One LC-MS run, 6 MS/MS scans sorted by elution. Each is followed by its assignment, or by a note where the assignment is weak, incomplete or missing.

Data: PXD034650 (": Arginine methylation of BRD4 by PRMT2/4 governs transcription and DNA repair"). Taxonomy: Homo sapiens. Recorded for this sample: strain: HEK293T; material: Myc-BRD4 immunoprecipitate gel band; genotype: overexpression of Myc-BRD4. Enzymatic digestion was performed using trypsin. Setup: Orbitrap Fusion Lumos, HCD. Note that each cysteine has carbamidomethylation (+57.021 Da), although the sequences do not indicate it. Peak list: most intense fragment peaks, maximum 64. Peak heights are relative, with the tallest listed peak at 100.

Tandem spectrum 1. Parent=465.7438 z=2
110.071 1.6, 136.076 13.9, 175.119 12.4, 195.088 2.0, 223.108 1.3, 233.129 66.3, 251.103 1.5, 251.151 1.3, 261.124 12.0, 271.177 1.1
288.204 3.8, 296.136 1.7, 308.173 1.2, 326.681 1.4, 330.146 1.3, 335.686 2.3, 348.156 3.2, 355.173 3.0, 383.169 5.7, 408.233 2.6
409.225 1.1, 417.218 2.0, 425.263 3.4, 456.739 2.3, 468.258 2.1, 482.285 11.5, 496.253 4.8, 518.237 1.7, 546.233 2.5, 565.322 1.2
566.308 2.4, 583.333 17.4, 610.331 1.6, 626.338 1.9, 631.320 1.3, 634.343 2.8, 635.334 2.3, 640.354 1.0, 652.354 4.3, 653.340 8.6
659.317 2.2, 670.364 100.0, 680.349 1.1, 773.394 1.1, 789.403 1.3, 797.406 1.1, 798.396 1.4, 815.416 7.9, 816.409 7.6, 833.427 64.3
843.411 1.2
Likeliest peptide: none found

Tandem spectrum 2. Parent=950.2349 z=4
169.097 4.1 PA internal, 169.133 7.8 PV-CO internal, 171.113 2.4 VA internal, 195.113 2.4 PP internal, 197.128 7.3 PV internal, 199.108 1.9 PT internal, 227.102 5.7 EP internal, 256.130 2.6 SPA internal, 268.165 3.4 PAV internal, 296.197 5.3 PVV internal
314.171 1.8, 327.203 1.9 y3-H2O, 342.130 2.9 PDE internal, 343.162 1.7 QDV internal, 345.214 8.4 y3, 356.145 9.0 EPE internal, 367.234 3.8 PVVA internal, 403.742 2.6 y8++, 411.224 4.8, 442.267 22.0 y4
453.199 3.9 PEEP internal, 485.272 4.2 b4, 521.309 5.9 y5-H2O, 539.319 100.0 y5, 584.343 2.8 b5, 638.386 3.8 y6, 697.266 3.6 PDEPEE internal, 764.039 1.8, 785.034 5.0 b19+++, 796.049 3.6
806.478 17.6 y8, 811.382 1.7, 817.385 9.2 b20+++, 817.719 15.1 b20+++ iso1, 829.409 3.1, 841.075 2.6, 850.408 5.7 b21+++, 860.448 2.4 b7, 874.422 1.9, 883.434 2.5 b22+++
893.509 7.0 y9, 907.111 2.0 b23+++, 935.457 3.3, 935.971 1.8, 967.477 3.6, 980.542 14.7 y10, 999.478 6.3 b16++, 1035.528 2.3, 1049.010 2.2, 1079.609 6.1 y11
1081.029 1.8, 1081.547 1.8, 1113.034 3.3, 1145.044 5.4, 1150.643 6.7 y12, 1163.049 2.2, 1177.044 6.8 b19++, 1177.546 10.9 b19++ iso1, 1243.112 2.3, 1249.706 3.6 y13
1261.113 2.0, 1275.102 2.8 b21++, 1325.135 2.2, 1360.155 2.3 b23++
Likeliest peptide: KLQDVFEM(ox)RFAKM(ox)PDEPEEPVVAVSSPAVPPPTK (confidence 0.90)
Precursor error: +1.3 ppm | From protein: Bromodomain-containing protein 4 (BRD4, O60885)

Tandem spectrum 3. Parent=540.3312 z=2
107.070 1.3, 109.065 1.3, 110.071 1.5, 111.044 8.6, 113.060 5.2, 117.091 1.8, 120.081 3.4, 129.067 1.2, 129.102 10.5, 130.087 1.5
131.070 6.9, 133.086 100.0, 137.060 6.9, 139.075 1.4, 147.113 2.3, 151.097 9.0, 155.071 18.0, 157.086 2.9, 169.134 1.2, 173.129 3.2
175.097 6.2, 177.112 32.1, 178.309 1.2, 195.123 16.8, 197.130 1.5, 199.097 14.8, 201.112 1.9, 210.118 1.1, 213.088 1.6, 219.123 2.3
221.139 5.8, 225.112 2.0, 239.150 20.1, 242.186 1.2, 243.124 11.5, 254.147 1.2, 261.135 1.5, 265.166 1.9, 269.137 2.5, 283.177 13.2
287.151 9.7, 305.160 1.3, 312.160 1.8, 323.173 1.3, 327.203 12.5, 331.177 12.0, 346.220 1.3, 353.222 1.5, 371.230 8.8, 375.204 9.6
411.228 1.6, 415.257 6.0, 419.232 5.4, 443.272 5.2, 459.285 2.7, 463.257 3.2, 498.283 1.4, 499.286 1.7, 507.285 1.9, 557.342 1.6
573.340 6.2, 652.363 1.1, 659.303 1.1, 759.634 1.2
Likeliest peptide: not identified

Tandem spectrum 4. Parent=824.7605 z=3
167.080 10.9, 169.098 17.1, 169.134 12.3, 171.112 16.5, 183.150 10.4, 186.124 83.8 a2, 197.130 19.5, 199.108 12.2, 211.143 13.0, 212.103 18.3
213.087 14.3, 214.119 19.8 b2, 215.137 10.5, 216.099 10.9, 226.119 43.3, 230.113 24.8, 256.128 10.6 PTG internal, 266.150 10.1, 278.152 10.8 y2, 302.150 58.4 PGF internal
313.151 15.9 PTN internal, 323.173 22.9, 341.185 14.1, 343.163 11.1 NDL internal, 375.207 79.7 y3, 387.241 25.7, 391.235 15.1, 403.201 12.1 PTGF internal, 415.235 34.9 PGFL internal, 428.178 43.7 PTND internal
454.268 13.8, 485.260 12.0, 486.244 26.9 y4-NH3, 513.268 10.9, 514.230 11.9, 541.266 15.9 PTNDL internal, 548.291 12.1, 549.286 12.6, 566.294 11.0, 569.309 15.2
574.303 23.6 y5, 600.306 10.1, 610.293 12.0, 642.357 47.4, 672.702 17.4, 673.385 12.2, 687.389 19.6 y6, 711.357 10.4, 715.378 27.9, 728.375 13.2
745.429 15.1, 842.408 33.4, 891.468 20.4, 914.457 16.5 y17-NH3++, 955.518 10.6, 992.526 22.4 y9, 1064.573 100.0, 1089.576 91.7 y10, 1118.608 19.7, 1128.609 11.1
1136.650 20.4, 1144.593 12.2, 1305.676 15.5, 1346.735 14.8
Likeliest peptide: NVPGFLPTNDLSQPTGFLAQPMK (confidence 0.90)
Precursor error: +3.1 ppm | From protein: CCR4-NOT transcription complex subunit 1 (CNOT1, A5YKK6)

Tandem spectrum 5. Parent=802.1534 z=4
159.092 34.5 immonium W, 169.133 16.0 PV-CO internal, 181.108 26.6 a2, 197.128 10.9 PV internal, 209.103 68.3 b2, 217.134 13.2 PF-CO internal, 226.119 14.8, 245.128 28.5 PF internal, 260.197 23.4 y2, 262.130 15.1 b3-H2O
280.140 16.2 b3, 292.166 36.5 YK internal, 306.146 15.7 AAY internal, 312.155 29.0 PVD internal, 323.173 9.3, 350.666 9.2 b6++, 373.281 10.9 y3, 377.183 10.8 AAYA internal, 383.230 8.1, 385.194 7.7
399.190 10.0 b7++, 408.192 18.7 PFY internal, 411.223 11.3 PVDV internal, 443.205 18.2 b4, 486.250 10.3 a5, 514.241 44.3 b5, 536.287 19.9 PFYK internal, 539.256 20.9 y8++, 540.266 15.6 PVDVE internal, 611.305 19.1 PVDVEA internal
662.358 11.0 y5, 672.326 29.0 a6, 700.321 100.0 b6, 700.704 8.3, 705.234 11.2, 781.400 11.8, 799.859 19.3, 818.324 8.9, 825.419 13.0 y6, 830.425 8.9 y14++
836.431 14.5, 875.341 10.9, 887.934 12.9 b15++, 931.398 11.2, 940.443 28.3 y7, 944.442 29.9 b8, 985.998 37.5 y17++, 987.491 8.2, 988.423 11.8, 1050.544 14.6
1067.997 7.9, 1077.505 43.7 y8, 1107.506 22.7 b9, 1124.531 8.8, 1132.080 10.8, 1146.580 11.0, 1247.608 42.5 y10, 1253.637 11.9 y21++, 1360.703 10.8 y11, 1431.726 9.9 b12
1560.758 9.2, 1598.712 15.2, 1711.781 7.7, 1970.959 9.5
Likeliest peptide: HAAYAWPFYKPVDVEALGLHDYCD(me)IIK (confidence 0.95)
Precursor error: +3.2 ppm | From protein: Bromodomain-containing protein 4 (BRD4, O60885)

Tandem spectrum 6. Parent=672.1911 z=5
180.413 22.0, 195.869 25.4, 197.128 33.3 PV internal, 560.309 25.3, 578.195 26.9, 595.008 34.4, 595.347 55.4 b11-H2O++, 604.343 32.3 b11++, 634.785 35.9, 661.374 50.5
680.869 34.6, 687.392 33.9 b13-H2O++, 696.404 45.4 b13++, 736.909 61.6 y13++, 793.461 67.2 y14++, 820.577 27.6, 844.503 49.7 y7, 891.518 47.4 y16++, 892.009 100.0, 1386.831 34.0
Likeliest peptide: QIGSVIRNPEILAIAPVLLDALTDPSRKTQK (confidence 0.60)